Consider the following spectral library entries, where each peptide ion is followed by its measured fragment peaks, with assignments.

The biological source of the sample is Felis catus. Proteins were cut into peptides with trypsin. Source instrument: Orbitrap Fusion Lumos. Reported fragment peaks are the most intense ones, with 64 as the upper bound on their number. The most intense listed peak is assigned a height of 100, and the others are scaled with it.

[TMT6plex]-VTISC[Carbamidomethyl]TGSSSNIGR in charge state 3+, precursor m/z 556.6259
133.043|21 = imm(C(cam))
136.076|4
153.066|5
157.061|4
158.093|5 = y1-NH3
159.076|4 = int(TG)
171.077|5
175.119|14 = y1
178.215|5
202.082|6 = int(SN)
210.088|5
215.114|4 = y2-NH3
228.098|6
230.171|15 = intact tag
232.141|16 = y2
240.098|4
249.160|5
258.192|5
263.184|5
289.115|4 = int(SSN)
301.244|11 = a1
306.700|6
315.705|7
329.239|26 = b1
341.211|8
345.225|12 = y3
376.276|10
386.260|9
391.735|12
406.249|8
412.276|16 = b2-H2O
430.287|100 = b2
442.242|5 = y4-NH3
459.268|16 = y4
489.361|8
499.345|7
515.377|18 = a3
525.360|12 = b3-H2O
543.371|90 = b3
546.300|38 = y5
576.392|4
602.408|6 = a4
612.393|38 = b4-H2O
630.403|68 = b4
633.332|50 = y6
647.429|5
681.414|8
699.425|38
702.354|5 = y7-H2O
720.365|49 = y7
741.364|5
759.375|17 = y8-H2O
760.365|4 = y8-NH3
762.439|13 = a5
772.424|5 = b5-H2O
777.386|83 = y8
790.434|21 = b5
860.423|13 = y9-H2O
863.487|4 = a6
878.433|34 = y9
891.482|5 = b6
929.443|10
948.501|5 = b7
1038.463|4 = y10
Confidence: 0.99

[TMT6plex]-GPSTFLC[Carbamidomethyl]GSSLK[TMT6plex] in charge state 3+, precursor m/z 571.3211
100.758|6
103.796|6
104.909|6
110.559|6
111.677|6
118.832|7
120.081|42 = imm(F)
133.043|15 = imm(C(cam))
134.276|8
150.137|9
175.961|8
178.203|20
178.212|100
181.455|9
182.531|9
196.809|9
211.311|8
230.170|24 = intact tag
244.749|9
262.623|10
287.192|10 = b1
361.627|10
364.608|12
376.276|72 = y1
390.761|11
401.746|11
489.360|37 = y2
520.136|10
554.315|43 = b4-H2O
573.328|21
576.391|30 = y3
663.428|20 = y4
681.928|13
687.457|14
691.396|25 = a5
719.393|86 = b5
720.387|19
720.447|43 = y5
720.516|15
735.527|11
787.515|13
832.474|32 = b6
880.478|13 = y6
881.479|19
1034.558|14
1085.148|12
1199.914|11
1456.329|13
1551.310|13
Confidence: 0.99